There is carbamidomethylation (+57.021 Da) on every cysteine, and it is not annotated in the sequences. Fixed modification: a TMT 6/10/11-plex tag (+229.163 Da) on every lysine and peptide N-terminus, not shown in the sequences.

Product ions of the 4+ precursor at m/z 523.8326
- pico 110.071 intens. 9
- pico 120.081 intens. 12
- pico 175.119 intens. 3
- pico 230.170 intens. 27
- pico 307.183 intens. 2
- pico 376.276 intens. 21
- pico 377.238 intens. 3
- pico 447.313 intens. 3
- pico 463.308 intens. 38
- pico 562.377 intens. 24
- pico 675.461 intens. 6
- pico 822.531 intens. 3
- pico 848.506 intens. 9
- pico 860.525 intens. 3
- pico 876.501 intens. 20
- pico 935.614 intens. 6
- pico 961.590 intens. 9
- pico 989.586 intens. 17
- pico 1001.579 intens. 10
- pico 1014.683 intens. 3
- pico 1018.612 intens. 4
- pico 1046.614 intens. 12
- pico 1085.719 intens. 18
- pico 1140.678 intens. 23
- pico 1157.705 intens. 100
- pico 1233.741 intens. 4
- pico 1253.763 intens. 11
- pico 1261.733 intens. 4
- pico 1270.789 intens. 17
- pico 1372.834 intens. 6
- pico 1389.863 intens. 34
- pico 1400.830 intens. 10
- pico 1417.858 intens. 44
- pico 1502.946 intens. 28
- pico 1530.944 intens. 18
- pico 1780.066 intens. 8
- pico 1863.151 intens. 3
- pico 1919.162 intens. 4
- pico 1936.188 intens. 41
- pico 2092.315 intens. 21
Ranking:
- AVKREDLFIVSK (confident)
Formula: C88[13C]12H169N20[15N]3O24; Monoisotopic mass: 2091.3024 Da; Mass error: -0.5 ppm; Bond coverage: 6 of 11; Neutral mass: 2091.301 Da; Order not shown by the fragments: A1-D6
Explained peaks:
- pico 110.071 intens. 9 <unknown>
- pico 120.081 intens. 12 <imm. F>
- pico 175.119 intens. 3 <unknown>
- pico 230.170 intens. 27 <whole tag>
- pico 307.183 intens. 2 <unknown>
- pico 376.276 intens. 21 <y1>
- pico 377.238 intens. 3 <unknown>
- pico 447.313 intens. 3 <unknown>
- pico 463.308 intens. 38 <y2>
- pico 562.377 intens. 24 <y3>
- pico 675.461 intens. 6 <y4>
- pico 822.531 intens. 3 <y5>
- pico 848.506 intens. 9 <unknown>
- pico 860.525 intens. 3 <unknown>
- pico 876.501 intens. 20 <unknown>
- pico 935.614 intens. 6 <y6>
- pico 961.590 intens. 9 <unknown>
- pico 989.586 intens. 17 <unknown>
- pico 1001.579 intens. 10 <unknown>
- pico 1014.683 intens. 3 <unknown>
- pico 1018.612 intens. 4 <unknown>
- pico 1046.614 intens. 12 <unknown>
- pico 1085.719 intens. 18 <unknown>
- pico 1140.678 intens. 23 <b6-NH3>
- pico 1157.705 intens. 100 <b6>
- pico 1233.741 intens. 4 <unknown>
- pico 1253.763 intens. 11 <b7-NH3>
- pico 1261.733 intens. 4 <unknown>
- pico 1270.789 intens. 17 <b7>
- pico 1372.834 intens. 6 <unknown>
- pico 1389.863 intens. 34 <a8>
- pico 1400.830 intens. 10 <b8-NH3>
- pico 1417.858 intens. 44 <b8>
- pico 1502.946 intens. 28 <a9>
- pico 1530.944 intens. 18 <b9>
- pico 1780.066 intens. 8 <unknown>
- pico 1863.151 intens. 3 <unknown>
- pico 1919.162 intens. 4 <unknown>
- pico 1936.188 intens. 41 <unknown>
- pico 2092.315 intens. 21 <precursor>

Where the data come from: Source organism: Homo sapiens. Conditions of this sample: material: esophageal biopsy; multiplexed: Barrett's esophagus, paired adjacent normal and non-Barrett's control biopsies. Digest: trypsin. For these measurements the instrument was Q Exactive HF-X. Note that fragments of known charge are reported as if singly charged.